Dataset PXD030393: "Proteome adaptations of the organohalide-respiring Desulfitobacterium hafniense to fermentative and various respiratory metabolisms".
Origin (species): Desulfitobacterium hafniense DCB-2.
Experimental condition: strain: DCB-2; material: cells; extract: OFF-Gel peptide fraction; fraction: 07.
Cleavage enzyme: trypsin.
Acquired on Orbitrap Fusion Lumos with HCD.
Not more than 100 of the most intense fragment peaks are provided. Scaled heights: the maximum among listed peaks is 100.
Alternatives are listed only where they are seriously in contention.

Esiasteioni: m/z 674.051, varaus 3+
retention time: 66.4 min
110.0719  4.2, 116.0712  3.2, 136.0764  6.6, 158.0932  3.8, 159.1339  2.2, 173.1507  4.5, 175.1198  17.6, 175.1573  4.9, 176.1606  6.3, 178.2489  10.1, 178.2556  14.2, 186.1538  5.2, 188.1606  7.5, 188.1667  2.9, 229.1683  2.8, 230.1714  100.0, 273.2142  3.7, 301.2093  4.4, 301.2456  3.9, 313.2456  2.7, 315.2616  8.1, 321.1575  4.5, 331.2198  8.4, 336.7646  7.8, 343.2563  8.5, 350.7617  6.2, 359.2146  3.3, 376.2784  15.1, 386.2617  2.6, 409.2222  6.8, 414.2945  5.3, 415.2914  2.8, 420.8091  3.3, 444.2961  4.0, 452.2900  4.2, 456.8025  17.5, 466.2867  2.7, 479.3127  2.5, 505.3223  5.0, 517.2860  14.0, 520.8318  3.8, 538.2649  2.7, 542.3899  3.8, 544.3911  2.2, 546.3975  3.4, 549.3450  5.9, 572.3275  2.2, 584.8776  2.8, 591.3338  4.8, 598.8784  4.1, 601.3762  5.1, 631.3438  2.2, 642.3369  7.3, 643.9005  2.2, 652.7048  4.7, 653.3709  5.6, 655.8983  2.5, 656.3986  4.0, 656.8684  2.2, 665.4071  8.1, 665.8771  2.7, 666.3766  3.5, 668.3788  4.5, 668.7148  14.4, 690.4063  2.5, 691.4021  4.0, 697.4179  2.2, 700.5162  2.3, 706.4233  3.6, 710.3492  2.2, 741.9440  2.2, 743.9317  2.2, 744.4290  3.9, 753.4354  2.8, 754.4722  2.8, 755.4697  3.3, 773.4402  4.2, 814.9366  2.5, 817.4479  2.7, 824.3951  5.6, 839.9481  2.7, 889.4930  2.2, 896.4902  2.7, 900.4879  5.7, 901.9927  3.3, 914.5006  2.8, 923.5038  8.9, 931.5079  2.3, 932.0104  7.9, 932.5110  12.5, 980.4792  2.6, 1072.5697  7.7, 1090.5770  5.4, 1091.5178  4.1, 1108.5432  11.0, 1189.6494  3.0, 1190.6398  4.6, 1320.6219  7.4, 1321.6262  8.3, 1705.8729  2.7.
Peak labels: 175.12 -> y(1)+ +R, 409.22 -> y(3)+ +AY, 538.26 -> y(4)+ +E, 710.35 -> y(6)+ +TA, 824.40 -> y(7)+ +N, 980.48 -> y(9)+ +GV, 1108.54 -> y(10)+ +Q, 1320.62 -> y(12)+ +PD, 343.26 -> b(1)+ +[+229.1629]-I, 700.52 -> b(2)+ +K[+229.1629], 350.76 -> b(2)++, 456.80 -> b(4)++ +PD, 520.83 -> b(5)++ +Q, 549.35 -> b(6)++ +G, 598.88 -> b(7)++ +V, 655.90 -> b(8)++ +N, 706.42 -> b(9)++ +T, 741.94 -> b(10)++ +A, 158.09 -> y(1)-NH3+, 321.16 -> y(2)-NH3+, 1091.52 -> y(10)-NH3+, 697.42 -> b(9)-H2O++, 914.50 -> b(13)-H2O++, 315.26 -> a(1)+, 668.38 -> p-NH3+++, 136.08 -> imm Y, 230.17 -> cleaved tag, 656.40 -> b(8)++ isotope, 1321.63 -> y(12)+ isotope
Putative peptide: [+229.1629]-IK[+229.1629]PDQGVNTAEAYR
Chance of being right: 99%
Explained intensity: 43% | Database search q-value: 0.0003 | From protein: 4-diphosphocytidyl-2-C-methyl-D-erythritol kinase (ispE, B8FY51) | Location: 168-181 | Species: Desulfitobacterium hafniense | Neutral mass: 2019.131 Da | Specificity: one end was not made by the enzyme